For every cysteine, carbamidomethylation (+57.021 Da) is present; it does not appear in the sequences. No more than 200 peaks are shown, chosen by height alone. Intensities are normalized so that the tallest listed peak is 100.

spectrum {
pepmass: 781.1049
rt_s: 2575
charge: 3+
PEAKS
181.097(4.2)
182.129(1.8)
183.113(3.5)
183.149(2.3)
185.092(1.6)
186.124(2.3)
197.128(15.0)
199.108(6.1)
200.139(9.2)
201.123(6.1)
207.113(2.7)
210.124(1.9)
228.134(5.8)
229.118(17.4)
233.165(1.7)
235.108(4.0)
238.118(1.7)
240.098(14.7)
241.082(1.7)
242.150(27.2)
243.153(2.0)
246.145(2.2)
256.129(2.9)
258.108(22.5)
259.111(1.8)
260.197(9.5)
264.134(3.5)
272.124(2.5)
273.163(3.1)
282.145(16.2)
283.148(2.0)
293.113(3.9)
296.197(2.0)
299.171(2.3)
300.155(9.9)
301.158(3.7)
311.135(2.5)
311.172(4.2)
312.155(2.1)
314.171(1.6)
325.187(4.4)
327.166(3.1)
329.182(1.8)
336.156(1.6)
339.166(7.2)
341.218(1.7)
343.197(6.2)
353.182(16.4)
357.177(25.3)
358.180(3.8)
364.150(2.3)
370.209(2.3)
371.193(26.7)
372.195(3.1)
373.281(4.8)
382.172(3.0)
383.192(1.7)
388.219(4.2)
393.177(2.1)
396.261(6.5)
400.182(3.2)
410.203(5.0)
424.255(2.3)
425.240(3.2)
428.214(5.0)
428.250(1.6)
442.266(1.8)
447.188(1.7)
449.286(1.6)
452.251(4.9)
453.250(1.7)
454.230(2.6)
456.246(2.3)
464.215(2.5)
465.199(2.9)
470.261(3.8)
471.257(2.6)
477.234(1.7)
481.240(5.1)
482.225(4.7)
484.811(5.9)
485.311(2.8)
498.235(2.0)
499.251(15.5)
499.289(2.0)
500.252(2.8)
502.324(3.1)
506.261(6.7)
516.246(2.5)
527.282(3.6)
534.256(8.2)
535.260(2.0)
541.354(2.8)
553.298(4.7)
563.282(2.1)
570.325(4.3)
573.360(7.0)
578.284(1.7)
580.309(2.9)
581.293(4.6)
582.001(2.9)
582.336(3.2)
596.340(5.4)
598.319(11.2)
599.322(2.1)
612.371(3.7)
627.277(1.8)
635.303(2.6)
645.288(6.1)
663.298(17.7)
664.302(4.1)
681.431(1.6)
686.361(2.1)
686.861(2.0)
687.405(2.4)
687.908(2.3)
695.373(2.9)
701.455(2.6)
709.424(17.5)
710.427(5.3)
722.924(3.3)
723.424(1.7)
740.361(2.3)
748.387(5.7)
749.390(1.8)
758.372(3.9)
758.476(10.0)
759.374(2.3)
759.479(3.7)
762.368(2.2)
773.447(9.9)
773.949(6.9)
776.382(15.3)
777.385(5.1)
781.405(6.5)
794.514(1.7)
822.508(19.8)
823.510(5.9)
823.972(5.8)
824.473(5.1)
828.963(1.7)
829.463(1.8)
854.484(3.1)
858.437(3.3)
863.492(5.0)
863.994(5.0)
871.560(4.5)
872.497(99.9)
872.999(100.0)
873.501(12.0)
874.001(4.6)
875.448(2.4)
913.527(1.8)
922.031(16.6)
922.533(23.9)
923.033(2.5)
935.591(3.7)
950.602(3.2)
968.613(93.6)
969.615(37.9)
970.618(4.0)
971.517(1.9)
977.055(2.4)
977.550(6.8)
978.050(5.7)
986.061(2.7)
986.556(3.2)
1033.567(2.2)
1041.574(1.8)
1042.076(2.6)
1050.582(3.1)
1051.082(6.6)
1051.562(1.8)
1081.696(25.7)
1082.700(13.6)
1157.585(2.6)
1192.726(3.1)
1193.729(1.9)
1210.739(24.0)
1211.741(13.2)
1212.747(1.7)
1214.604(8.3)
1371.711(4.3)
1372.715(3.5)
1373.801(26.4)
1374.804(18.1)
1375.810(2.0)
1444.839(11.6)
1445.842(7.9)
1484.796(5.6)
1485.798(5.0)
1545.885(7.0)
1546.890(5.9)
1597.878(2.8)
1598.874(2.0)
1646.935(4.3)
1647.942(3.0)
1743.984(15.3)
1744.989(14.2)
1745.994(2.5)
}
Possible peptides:
  AAVEQVPTTAYELPLGKAEILK (99%)
Modifications: none; Monoisotopic mass: 2340.2941 Da; Explained intensity: 79%; Bond coverage: 18 of 21; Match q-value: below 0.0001; Protein's organism: Chaetomium thermophilum; Measured neutral mass: 2340.293 Da; Residues whose order the peaks leave open: A1-V3, L21-K22
Ion assignments: y2 = 260.197, y3 = 373.281, y4 = 502.324, y5 = 573.360, y6 = 701.455, y7 = 758.476, y8 = 871.560, y9 = 968.613, y9++ = 484.811, y10 = 1081.696, y10++ = 541.354, y11 = 1210.739, y12 = 1373.801, y12++ = 687.405, y13 = 1444.839, y13++ = 722.924, y14 = 1545.885, y14++ = 773.447, y15 = 1646.935, y15++ = 823.972, y16 = 1743.984, y16++ = 872.497, y17++ = 922.031, y18++ = 986.061, y19++ = 1050.582, b3 = 242.150, b4 = 371.193, b5 = 499.251, b6 = 598.319, b7 = 695.373, y9-H2O = 950.602, y11-H2O = 1192.726, y16-H2O++ = 863.492, y17-NH3++ = 913.527, y18-H2O++ = 977.055, y18-NH3++ = 977.550, y19-NH3++ = 1042.076, b4-H2O = 353.182, b5-H2O = 481.240, b5-NH3 = 482.225, b6-H2O = 580.309, b6-NH3 = 581.293, a4 = 343.197, a5 = 471.257, a6 = 570.325, PT-H2O internal = 181.097, GK internal = 186.124, VP internal = 197.128, PT internal = 199.108, KA internal = 200.139, VE-CO internal = 201.123, AY-CO internal = 207.113, QV internal = 228.134, VE internal = 229.118, AY internal = 235.108, EQ-H2O internal = 240.098, EQ internal = 258.108, AVE-H2O internal = 282.145, YE internal = 293.113, AVE internal = 300.155, KAE-H2O internal = 311.172, AEI internal = 314.171, QVP internal = 325.187, KAE internal = 329.182, TAY internal = 336.156, VEQ-H2O internal = 339.166, VEQ internal = 357.177, AYE internal = 364.150, PLGK internal = 396.261, AVEQ internal = 428.214, KAEI internal = 442.266, EQVP internal = 454.230, VEQV internal = 456.246, TAYE internal = 465.199, AYEL internal = 477.234, PTTAY internal = 534.256, PLGKAE internal = 596.340, PTTAYE internal = 663.298, b3 isotope = 243.153, EQ internal isotope = 259.111, AVE-H2O internal isotope = 283.148, AVE internal isotope = 301.158, VEQ internal isotope = 358.180, b4 isotope = 372.195, y9++ isotope = 485.311, b5 isotope = 500.252, PTTAY internal isotope = 535.260, b6 isotope = 599.322, PTTAYE internal isotope = 664.302, y12++ isotope = 687.908, y13++ isotope = 723.424, y7 isotope = 759.479, y14++ isotope = 773.949, y15++ isotope = 824.473, y16-H2O++ isotope = 863.994, y16++ isotope = 872.999, y16++ 2nd isotope = 873.501, y16++ 3rd isotope = 874.001, y17++ isotope = 922.533, y17++ 2nd isotope = 923.033, y9 isotope = 969.615, y9 2nd isotope = 970.618, y18-NH3++ isotope = 978.050, y18++ isotope = 986.556, y19++ isotope = 1051.082, y10 isotope = 1082.700, y11-H2O isotope = 1193.729, y11 isotope = 1211.741, y11 2nd isotope = 1212.747, y12 isotope = 1374.804, y12 2nd isotope = 1375.810, y13 isotope = 1445.842, y14 isotope = 1546.890, y15 isotope = 1647.942, y16 isotope = 1744.989, y16 2nd isotope = 1745.994

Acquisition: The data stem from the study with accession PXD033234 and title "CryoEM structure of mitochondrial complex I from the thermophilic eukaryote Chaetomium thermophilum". The biological material was derived from Thermochaetoides thermophila. Recorded for this sample: material: purified mitochondrial complex I. Proteins were digested with trypsin. The instrument was Orbitrap Fusion Lumos, and the fragmentation method was HCD.